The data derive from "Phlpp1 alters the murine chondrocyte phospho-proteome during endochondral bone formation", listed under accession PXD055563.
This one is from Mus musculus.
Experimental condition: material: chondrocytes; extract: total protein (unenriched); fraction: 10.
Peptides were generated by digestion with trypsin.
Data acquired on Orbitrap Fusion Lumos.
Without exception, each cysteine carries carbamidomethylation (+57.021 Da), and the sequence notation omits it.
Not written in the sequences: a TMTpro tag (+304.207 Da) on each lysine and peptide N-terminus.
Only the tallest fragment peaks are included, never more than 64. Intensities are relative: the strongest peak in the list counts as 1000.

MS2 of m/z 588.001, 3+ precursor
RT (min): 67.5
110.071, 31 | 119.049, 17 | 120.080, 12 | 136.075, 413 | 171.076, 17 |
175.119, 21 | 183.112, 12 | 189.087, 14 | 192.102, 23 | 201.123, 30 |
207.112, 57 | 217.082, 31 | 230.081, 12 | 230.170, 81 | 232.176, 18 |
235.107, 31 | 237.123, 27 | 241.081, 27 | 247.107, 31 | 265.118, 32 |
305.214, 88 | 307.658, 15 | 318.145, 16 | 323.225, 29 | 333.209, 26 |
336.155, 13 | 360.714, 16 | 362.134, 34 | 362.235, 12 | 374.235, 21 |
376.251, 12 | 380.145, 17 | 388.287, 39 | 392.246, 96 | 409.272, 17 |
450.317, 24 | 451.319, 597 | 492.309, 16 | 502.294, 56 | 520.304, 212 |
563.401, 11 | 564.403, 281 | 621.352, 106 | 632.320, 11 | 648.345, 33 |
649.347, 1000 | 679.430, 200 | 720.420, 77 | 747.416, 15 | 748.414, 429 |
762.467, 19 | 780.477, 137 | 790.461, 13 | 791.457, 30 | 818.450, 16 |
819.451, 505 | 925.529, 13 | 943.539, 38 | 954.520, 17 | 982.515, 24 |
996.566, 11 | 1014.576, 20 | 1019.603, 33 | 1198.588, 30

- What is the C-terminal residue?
  Lysine, i.e. K.

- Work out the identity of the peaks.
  [(451.319, "y1"), (564.403, "y2"), (679.430, "y3"), (780.477, "y4"), (943.539, "y5"), (1014.576, "y6"), (392.246, "b1"), (520.304, "b2"), (649.347, "b3"), (748.414, "b4"), (819.451, "b5"), (982.515, "b6"), (1198.588, "b8"), (762.467, "y4-H2O"), (925.529, "y5-H2O"), (996.566, "y6-H2O"), (502.294, "b2-H2O"), (632.320, "b3-NH3"), (492.309, "a2"), (621.352, "a3"), (720.420, "a4"), (791.457, "a5"), (954.520, "a6"), (189.087, "TD-CO internal"), (207.112, "AY-CO internal"), (217.082, "TD internal"), (235.107, "AY internal"), (237.123, "YT-CO internal"), (247.107, "YT-H2O internal"), (265.118, "YT internal"), (318.145, "AYT-H2O internal"), (336.155, "AYT internal"), (362.134, "YTD-H2O internal"), (380.145, "YTD internal"), (136.075, "imm. Y"), (305.214, "cleaved tag")]

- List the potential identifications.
    SQEVAYTDIK (confidence 99%)

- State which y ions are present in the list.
  y1, y2, y3, y4, y5 and y6.

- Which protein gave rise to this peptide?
  Glycogen synthase kinase-3 alpha (Gsk3a, Q2NL51), residues 114 to 123.

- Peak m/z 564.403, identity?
  That's y2 at m/z 564.403, in other words the last 2 residues (IK), charge 1+.